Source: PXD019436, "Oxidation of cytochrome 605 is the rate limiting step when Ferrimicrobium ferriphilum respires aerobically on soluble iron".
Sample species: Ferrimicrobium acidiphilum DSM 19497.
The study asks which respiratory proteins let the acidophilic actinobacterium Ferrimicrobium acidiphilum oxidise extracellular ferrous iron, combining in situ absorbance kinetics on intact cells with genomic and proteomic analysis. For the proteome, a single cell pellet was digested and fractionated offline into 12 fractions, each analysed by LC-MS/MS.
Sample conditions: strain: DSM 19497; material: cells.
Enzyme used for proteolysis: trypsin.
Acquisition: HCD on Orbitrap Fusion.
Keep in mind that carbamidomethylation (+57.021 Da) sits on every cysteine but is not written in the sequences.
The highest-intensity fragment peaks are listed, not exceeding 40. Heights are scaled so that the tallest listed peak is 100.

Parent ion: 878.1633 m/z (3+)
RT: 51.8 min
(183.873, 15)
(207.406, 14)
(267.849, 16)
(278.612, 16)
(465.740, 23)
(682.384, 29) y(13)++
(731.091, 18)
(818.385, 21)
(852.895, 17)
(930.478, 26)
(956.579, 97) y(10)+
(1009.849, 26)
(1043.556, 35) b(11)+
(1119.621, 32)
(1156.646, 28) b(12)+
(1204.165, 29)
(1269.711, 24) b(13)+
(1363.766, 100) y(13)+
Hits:
1. LIPAASNYGVGILPFYPLASGLLTGK (tentative, 60%)
2. none of these (tentative, 40%)